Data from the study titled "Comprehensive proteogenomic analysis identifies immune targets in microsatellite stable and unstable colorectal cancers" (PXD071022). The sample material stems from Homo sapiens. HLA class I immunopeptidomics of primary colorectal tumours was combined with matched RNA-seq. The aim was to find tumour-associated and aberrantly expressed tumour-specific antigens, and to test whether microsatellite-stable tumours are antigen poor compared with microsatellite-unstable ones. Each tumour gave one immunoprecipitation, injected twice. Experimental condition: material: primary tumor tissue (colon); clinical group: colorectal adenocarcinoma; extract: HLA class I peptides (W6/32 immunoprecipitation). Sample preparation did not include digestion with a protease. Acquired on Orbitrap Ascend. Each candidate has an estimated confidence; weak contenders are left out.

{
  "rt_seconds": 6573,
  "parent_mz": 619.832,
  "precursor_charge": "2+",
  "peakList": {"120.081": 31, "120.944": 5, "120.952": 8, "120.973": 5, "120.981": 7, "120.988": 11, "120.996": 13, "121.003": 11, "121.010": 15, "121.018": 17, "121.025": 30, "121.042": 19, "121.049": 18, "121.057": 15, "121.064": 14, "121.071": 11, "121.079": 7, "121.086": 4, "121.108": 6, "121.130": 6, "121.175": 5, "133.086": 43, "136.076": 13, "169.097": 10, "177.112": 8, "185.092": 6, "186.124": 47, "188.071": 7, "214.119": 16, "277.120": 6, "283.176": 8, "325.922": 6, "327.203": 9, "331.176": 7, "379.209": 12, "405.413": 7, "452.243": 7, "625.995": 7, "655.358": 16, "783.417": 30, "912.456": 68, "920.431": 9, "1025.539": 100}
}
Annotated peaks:
  379.209 y3
  655.358 y5
  783.417 y6
  912.456 y7
  1025.539 y8
  214.119 b2
  327.203 b3
  186.124 a2
  120.081 imm(F)
  136.076 imm(Y)
Candidate peptides:
1) NVIEQYIGRF [confident]
Mods: none
Calculated mass: 1237.6455 Da
Bond coverage: 5 of 9
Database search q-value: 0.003
From protein: Protein MMS22-like (MMS22L, Q6ZRQ5)
Taxon: Homo sapiens